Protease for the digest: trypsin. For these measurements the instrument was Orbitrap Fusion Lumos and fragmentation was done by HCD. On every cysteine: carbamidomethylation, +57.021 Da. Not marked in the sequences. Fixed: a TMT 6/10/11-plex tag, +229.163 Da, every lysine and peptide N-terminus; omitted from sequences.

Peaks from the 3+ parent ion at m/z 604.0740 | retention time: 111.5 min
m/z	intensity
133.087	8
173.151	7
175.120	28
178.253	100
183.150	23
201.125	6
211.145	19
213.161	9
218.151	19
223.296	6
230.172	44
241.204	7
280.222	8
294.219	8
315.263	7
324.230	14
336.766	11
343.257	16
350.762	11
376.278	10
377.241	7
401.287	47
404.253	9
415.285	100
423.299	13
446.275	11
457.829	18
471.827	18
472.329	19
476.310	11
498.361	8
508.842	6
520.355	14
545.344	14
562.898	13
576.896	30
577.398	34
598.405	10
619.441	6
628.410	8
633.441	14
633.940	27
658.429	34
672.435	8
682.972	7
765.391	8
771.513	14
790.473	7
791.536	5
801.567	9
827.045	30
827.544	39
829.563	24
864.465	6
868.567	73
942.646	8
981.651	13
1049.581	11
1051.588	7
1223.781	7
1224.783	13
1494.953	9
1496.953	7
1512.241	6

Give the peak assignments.
175.12	y1 +R
446.28	y4 +LSA
545.34	y5 +V
658.43	y6 +I
771.51	y7 +I
868.57	y8 +P
981.65	y9 +I
1223.78	y11 +LE
294.22	b1^2 +K
350.76	b2^2 +L
829.56	b3 +E
415.29	b3^2
942.65	b4 +I
471.83	b4^2
520.36	b5^2 +P
576.90	b6^2 +I
633.44	b7^2 +I
682.97	b8^2 +V
801.57	a3
324.23	internal IPI
423.30	internal PIIV
230.17	tag ion
472.33	b4^2+i
577.40	b6^2+i

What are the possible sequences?
KLEIPIIVLSAR
Chance of being right: 0.99

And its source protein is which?
Stage 0 sporulation protein A homolog (Dhaf_1529, B8FP56), residues 70 to 81.

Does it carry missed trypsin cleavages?
Number missed: 1, directly after K1.